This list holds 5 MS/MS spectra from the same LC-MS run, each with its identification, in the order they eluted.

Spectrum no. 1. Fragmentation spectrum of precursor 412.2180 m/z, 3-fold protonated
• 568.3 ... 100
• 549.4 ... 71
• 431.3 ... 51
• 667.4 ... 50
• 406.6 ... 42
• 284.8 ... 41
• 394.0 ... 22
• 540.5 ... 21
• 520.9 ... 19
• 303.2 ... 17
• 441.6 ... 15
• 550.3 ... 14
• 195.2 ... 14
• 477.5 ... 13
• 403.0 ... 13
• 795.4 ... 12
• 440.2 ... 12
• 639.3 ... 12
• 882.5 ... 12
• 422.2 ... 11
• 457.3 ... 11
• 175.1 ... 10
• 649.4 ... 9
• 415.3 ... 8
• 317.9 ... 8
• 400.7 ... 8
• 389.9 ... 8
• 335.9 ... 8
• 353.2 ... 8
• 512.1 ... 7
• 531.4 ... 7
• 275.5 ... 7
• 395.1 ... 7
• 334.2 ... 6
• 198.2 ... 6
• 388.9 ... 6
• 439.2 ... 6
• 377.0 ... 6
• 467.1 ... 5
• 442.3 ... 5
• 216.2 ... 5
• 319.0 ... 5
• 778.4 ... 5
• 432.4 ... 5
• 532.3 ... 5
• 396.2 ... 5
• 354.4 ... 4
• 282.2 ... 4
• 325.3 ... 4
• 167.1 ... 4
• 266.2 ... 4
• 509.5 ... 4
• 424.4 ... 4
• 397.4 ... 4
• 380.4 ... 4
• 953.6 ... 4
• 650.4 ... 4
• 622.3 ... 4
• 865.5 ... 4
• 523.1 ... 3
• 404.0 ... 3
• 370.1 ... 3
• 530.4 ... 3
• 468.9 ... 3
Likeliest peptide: HGSASQVHKQR
Est. probability: 99%
Modified residues: none | Share of listed intensity explained: 69% | Taxon: Pogona vitticeps
Peak labels:
• 568.3 ... 100 "y4"
• 549.4 ... 71 "y10(2+)"
• 431.3 ... 51 "y3"
• 667.4 ... 50 "b7 or y5"
• 406.6 ... 42 "prec-18(3+)"
• 284.8 ... 41 "b6(2+)"
• 394.0 ... 22 "none"
• 540.5 ... 21 "y10-18(2+)"
• 520.9 ... 19 "y9(2+)"
• 303.2 ... 17 "y2"
• 441.6 ... 15 "none"
• 550.3 ... 14 "none"
• 195.2 ... 14 "b2"
• 477.5 ... 13 "y8(2+)"
• 403.0 ... 13 "b8(2+)"
• 795.4 ... 12 "y6"
• 440.2 ... 12 "b5"
• 639.3 ... 12 "none"
• 882.5 ... 12 "y7"
• 422.2 ... 11 "b5-18"
• 457.3 ... 11 "none"
• 175.1 ... 10 "y1"
• 649.4 ... 9 "b7-18"
• 415.3 ... 8 "none"
• 317.9 ... 8 "none"
• 400.7 ... 8 "none"
• 389.9 ... 8 "none"
• 335.9 ... 8 "none"
• 353.2 ... 8 "b4"
• 512.1 ... 7 "none"
• 531.4 ... 7 "none"
• 275.5 ... 7 "none"
• 395.1 ... 7 "none"
• 334.2 ... 6 "none"
• 198.2 ... 6 "none"
• 388.9 ... 6 "none"
• 439.2 ... 6 "none"
• 377.0 ... 6 "none"
• 467.1 ... 5 "none"
• 442.3 ... 5 "none"
• 216.2 ... 5 "y3(2+)"
• 319.0 ... 5 "none"
• 778.4 ... 5 "y6-17"
• 432.4 ... 5 "y3 iso1"
• 532.3 ... 5 "none"
• 396.2 ... 5 "none"
• 354.4 ... 4 "none"
• 282.2 ... 4 "b3"
• 325.3 ... 4 "none"
• 167.1 ... 4 "a2"
• 266.2 ... 4 "none"
• 509.5 ... 4 "none"
• 424.4 ... 4 "none"
• 397.4 ... 4 "none"
• 380.4 ... 4 "none"
• 953.6 ... 4 "y8"
• 650.4 ... 4 "none"
• 622.3 ... 4 "none"
• 865.5 ... 4 "none"
• 523.1 ... 3 "none"
• 404.0 ... 3 "none"
• 370.1 ... 3 "none"
• 530.4 ... 3 "none"
• 468.9 ... 3 "none"

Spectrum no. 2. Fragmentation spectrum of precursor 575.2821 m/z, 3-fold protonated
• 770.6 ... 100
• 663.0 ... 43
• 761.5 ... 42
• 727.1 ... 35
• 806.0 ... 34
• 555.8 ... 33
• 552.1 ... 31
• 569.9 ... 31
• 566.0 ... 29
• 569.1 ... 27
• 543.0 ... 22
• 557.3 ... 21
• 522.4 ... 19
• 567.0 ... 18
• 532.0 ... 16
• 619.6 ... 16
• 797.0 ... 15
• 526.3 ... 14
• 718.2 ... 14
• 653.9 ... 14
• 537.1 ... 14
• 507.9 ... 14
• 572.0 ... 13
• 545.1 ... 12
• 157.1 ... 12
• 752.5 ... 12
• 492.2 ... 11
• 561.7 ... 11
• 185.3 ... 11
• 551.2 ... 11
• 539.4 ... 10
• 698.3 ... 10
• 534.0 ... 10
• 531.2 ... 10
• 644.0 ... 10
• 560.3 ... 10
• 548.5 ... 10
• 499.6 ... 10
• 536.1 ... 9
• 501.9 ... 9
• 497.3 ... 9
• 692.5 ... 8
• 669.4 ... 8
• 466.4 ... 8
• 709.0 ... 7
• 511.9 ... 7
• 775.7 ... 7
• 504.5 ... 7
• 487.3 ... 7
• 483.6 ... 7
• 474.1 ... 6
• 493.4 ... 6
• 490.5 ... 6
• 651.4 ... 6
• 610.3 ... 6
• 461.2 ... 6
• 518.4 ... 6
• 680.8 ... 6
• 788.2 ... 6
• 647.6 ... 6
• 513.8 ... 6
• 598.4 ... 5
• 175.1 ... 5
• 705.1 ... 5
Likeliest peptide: LASGASSSASSSDERRR
Est. probability: 99%
Modified residues: none | Share of listed intensity explained: 34% | Taxon: Pogona vitticeps
Peak labels:
• 770.6 ... 100 "y15(2+)"
• 663.0 ... 43 "y12(2+)"
• 761.5 ... 42 "y15-18(2+)"
• 727.1 ... 35 "y14(2+)"
• 806.0 ... 34 "y16(2+)"
• 555.8 ... 33 "none"
• 552.1 ... 31 "none"
• 569.9 ... 31 "none"
• 566.0 ... 29 "none"
• 569.1 ... 27 "none"
• 543.0 ... 22 "none"
• 557.3 ... 21 "none"
• 522.4 ... 19 "none"
• 567.0 ... 18 "none"
• 532.0 ... 16 "none"
• 619.6 ... 16 "y11(2+) or b14(2+)"
• 797.0 ... 15 "none"
• 526.3 ... 14 "none"
• 718.2 ... 14 "none"
• 653.9 ... 14 "none"
• 537.1 ... 14 "none"
• 507.9 ... 14 "none"
• 572.0 ... 13 "none"
• 545.1 ... 12 "none"
• 157.1 ... 12 "a2 or y1-18"
• 752.5 ... 12 "none"
• 492.2 ... 11 "none"
• 561.7 ... 11 "none"
• 185.3 ... 11 "b2"
• 551.2 ... 11 "none"
• 539.4 ... 10 "none"
• 698.3 ... 10 "y13(2+)"
• 534.0 ... 10 "none"
• 531.2 ... 10 "none"
• 644.0 ... 10 "none"
• 560.3 ... 10 "none"
• 548.5 ... 10 "none"
• 499.6 ... 10 "none"
• 536.1 ... 9 "none"
• 501.9 ... 9 "none"
• 497.3 ... 9 "none"
• 692.5 ... 8 "none"
• 669.4 ... 8 "none"
• 466.4 ... 8 "none"
• 709.0 ... 7 "none"
• 511.9 ... 7 "none"
• 775.7 ... 7 "b16(2+)"
• 504.5 ... 7 "none"
• 487.3 ... 7 "none"
• 483.6 ... 7 "none"
• 474.1 ... 6 "none"
• 493.4 ... 6 "none"
• 490.5 ... 6 "none"
• 651.4 ... 6 "none"
• 610.3 ... 6 "none"
• 461.2 ... 6 "none"
• 518.4 ... 6 "none"
• 680.8 ... 6 "none"
• 788.2 ... 6 "none"
• 647.6 ... 6 "none"
• 513.8 ... 6 "none"
• 598.4 ... 5 "y4-18"
• 175.1 ... 5 "y1"
• 705.1 ... 5 "none"

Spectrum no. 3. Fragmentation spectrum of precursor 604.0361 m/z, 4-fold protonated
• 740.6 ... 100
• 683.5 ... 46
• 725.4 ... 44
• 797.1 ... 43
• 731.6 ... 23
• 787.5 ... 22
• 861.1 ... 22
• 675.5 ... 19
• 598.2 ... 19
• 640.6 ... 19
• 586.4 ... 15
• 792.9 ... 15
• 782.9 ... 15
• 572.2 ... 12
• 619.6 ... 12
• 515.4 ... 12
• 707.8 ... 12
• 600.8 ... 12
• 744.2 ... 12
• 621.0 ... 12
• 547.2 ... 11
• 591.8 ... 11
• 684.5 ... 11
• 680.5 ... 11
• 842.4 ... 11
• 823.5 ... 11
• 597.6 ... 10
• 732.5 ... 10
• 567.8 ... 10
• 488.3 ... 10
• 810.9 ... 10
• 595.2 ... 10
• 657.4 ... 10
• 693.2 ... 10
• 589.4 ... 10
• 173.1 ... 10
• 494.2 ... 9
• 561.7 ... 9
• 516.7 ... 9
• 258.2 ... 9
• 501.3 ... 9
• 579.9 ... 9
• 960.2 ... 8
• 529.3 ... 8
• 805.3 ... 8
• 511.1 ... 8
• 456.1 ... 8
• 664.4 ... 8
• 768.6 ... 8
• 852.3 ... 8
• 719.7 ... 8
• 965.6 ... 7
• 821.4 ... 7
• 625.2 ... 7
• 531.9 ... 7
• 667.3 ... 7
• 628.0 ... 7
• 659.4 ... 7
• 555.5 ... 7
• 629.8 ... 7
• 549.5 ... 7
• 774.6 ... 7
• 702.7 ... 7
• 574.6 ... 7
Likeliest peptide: SLKSKHSPNEEQNIQSESDQQ
Est. probability: 90%
Modified residues: none | Share of listed intensity explained: 33% | Taxon: Pogona vitticeps
Peak labels:
• 740.6 ... 100 "b13(2+)"
• 683.5 ... 46 "b12(2+)"
• 725.4 ... 44 "none"
• 797.1 ... 43 "b14(2+)"
• 731.6 ... 23 "none"
• 787.5 ... 22 "none"
• 861.1 ... 22 "b15(2+)"
• 675.5 ... 19 "none"
• 598.2 ... 19 "none"
• 640.6 ... 19 "none"
• 586.4 ... 15 "none"
• 792.9 ... 15 "none"
• 782.9 ... 15 "none"
• 572.2 ... 12 "none"
• 619.6 ... 12 "b11(2+)"
• 515.4 ... 12 "none"
• 707.8 ... 12 "none"
• 600.8 ... 12 "none"
• 744.2 ... 12 "none"
• 621.0 ... 12 "none"
• 547.2 ... 11 "none"
• 591.8 ... 11 "none"
• 684.5 ... 11 "none"
• 680.5 ... 11 "none"
• 842.4 ... 11 "none"
• 823.5 ... 11 "none"
• 597.6 ... 10 "none"
• 732.5 ... 10 "none"
• 567.8 ... 10 "none"
• 488.3 ... 10 "none"
• 810.9 ... 10 "none"
• 595.2 ... 10 "none"
• 657.4 ... 10 "none"
• 693.2 ... 10 "y6"
• 589.4 ... 10 "none"
• 173.1 ... 10 "a2"
• 494.2 ... 9 "b13(3+)"
• 561.7 ... 9 "none"
• 516.7 ... 9 "none"
• 258.2 ... 9 "y2-17"
• 501.3 ... 9 "none"
• 579.9 ... 9 "none"
• 960.2 ... 8 "none"
• 529.3 ... 8 "none"
• 805.3 ... 8 "none"
• 511.1 ... 8 "none"
• 456.1 ... 8 "none"
• 664.4 ... 8 "b6-17"
• 768.6 ... 8 "b7"
• 852.3 ... 8 "none"
• 719.7 ... 8 "none"
• 965.6 ... 7 "none"
• 821.4 ... 7 "y7"
• 625.2 ... 7 "none"
• 531.9 ... 7 "none"
• 667.3 ... 7 "none"
• 628.0 ... 7 "none"
• 659.4 ... 7 "none"
• 555.5 ... 7 "none"
• 629.8 ... 7 "none"
• 549.5 ... 7 "none"
• 774.6 ... 7 "none"
• 702.7 ... 7 "none"
• 574.6 ... 7 "none"

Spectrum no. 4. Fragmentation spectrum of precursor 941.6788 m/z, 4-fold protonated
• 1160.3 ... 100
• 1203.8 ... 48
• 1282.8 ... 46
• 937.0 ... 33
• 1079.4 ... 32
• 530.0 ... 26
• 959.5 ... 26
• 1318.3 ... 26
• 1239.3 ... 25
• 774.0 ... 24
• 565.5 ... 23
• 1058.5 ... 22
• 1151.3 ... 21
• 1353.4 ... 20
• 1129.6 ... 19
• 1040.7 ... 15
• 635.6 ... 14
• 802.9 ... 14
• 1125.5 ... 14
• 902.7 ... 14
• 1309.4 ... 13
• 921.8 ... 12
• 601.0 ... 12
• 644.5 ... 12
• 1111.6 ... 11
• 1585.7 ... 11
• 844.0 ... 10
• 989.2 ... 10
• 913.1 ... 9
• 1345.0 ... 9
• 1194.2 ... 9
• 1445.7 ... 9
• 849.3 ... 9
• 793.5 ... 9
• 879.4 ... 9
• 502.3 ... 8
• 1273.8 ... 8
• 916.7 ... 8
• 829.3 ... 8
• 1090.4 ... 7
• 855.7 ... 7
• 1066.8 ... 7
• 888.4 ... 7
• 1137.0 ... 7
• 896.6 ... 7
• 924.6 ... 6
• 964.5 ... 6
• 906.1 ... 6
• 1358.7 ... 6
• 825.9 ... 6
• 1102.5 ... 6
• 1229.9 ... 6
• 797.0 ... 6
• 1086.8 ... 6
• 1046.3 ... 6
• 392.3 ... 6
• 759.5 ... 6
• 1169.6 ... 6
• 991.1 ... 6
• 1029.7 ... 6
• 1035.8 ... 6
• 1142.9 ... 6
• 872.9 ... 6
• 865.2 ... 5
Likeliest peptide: SASFHPSSSAVAASASPAATHQKPC[Carbamidomethyl]C[Carbamidomethyl]SHGKDHDSGTK
Est. probability: 99%
Modified residues: carbamidomethylation on C25 and carbamidomethylation on C26 | Share of listed intensity explained: 66% | Taxon: Pogona vitticeps
Peak labels:
• 1160.3 ... 100 "y21(2+)"
• 1203.8 ... 48 "y22(2+)"
• 1282.8 ... 46 "y24(2+)"
• 937.0 ... 33 "prec-18(4+)"
• 1079.4 ... 32 "none"
• 530.0 ... 26 "b11(2+)"
• 959.5 ... 26 "b10"
• 1318.3 ... 26 "y25(2+)"
• 1239.3 ... 25 "y23(2+)"
• 774.0 ... 24 "y21(3+)"
• 565.5 ... 23 "b12(2+)"
• 1058.5 ... 22 "b11"
• 1151.3 ... 21 "y21-18(2+)"
• 1353.4 ... 20 "none"
• 1129.6 ... 19 "b12"
• 1040.7 ... 15 "y18(2+)"
• 635.6 ... 14 "none"
• 802.9 ... 14 "y22(3+)"
• 1125.5 ... 14 "none"
• 902.7 ... 14 "none"
• 1309.4 ... 13 "y25-18(2+)"
• 921.8 ... 12 "none"
• 601.0 ... 12 "b13(2+)"
• 644.5 ... 12 "b14(2+) or y6"
• 1111.6 ... 11 "y20(2+) or b12-18"
• 1585.7 ... 11 "y14"
• 844.0 ... 10 "none"
• 989.2 ... 10 "none"
• 913.1 ... 9 "none"
• 1345.0 ... 9 "none"
• 1194.2 ... 9 "none"
• 1445.7 ... 9 "b16"
• 849.3 ... 9 "none"
• 793.5 ... 9 "y14(2+)"
• 879.4 ... 9 "y25(3+)"
• 502.3 ... 8 "a5"
• 1273.8 ... 8 "y24-18(2+)"
• 916.7 ... 8 "none"
• 829.3 ... 8 "none"
• 1090.4 ... 7 "none"
• 855.7 ... 7 "none"
• 1066.8 ... 7 "none"
• 888.4 ... 7 "b9"
• 1137.0 ... 7 "none"
• 896.6 ... 7 "none"
• 924.6 ... 6 "none"
• 964.5 ... 6 "none"
• 906.1 ... 6 "none"
• 1358.7 ... 6 "b15"
• 825.9 ... 6 "none"
• 1102.5 ... 6 "y20-18(2+)"
• 1229.9 ... 6 "none"
• 797.0 ... 6 "none"
• 1086.8 ... 6 "none"
• 1046.3 ... 6 "none"
• 392.3 ... 6 "y4"
• 759.5 ... 6 "none"
• 1169.6 ... 6 "none"
• 991.1 ... 6 "none"
• 1029.7 ... 6 "none"
• 1035.8 ... 6 "none"
• 1142.9 ... 6 "none"
• 872.9 ... 6 "none"
• 865.2 ... 5 "none"

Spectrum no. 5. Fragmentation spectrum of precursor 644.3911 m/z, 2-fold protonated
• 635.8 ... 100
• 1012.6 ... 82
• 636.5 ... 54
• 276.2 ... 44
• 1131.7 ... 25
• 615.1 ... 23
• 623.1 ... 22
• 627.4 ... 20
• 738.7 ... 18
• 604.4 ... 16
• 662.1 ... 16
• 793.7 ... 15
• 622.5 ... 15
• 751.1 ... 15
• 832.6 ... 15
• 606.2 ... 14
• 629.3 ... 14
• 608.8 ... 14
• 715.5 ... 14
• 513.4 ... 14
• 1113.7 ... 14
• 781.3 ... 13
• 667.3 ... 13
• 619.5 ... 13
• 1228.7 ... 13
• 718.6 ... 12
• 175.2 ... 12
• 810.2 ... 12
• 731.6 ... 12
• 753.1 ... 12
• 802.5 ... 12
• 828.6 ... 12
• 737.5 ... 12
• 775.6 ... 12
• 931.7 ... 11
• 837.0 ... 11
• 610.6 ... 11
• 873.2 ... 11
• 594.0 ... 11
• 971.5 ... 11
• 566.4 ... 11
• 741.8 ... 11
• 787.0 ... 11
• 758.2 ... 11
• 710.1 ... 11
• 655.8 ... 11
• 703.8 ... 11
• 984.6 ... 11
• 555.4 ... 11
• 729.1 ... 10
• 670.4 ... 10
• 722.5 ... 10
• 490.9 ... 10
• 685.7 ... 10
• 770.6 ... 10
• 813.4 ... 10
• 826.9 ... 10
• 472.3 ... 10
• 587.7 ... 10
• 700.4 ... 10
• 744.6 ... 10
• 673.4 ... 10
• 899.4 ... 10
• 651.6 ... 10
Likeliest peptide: RSIVVKTVETR
Est. probability: 95%
Modified residues: none | Share of listed intensity explained: 31% | Taxon: Pogona vitticeps
Peak labels:
• 635.8 ... 100 "prec-18(2+)"
• 1012.6 ... 82 "b9"
• 636.5 ... 54 "none"
• 276.2 ... 44 "y2"
• 1131.7 ... 25 "y10"
• 615.1 ... 23 "none"
• 623.1 ... 22 "none"
• 627.4 ... 20 "none"
• 738.7 ... 18 "none"
• 604.4 ... 16 "none"
• 662.1 ... 16 "none"
• 793.7 ... 15 "none"
• 622.5 ... 15 "none"
• 751.1 ... 15 "none"
• 832.6 ... 15 "y7"
• 606.2 ... 14 "none"
• 629.3 ... 14 "none"
• 608.8 ... 14 "none"
• 715.5 ... 14 "none"
• 513.4 ... 14 "none"
• 1113.7 ... 14 "b10"
• 781.3 ... 13 "none"
• 667.3 ... 13 "none"
• 619.5 ... 13 "none"
• 1228.7 ... 13 "none"
• 718.6 ... 12 "none"
• 175.2 ... 12 "y1"
• 810.2 ... 12 "none"
• 731.6 ... 12 "none"
• 753.1 ... 12 "none"
• 802.5 ... 12 "none"
• 828.6 ... 12 "none"
• 737.5 ... 12 "none"
• 775.6 ... 12 "none"
• 931.7 ... 11 "y8"
• 837.0 ... 11 "none"
• 610.6 ... 11 "none"
• 873.2 ... 11 "none"
• 594.0 ... 11 "none"
• 971.5 ... 11 "none"
• 566.4 ... 11 "y10(2+)"
• 741.8 ... 11 "none"
• 787.0 ... 11 "none"
• 758.2 ... 11 "none"
• 710.1 ... 11 "none"
• 655.8 ... 11 "none"
• 703.8 ... 11 "none"
• 984.6 ... 11 "none"
• 555.4 ... 11 "b5"
• 729.1 ... 10 "none"
• 670.4 ... 10 "none"
• 722.5 ... 10 "none"
• 490.9 ... 10 "none"
• 685.7 ... 10 "none"
• 770.6 ... 10 "none"
• 813.4 ... 10 "none"
• 826.9 ... 10 "none"
• 472.3 ... 10 "none"
• 587.7 ... 10 "none"
• 700.4 ... 10 "none"
• 744.6 ... 10 "none"
• 673.4 ... 10 "none"
• 899.4 ... 10 "none"
• 651.6 ... 10 "none"

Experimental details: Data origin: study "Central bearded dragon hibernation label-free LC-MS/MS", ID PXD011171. The sample was taken from Pogona vitticeps. Cleaved with trypsin. Spectra were acquired on Orbitrap Fusion Lumos. MS2 resolution: low (0.5 m/z tolerance).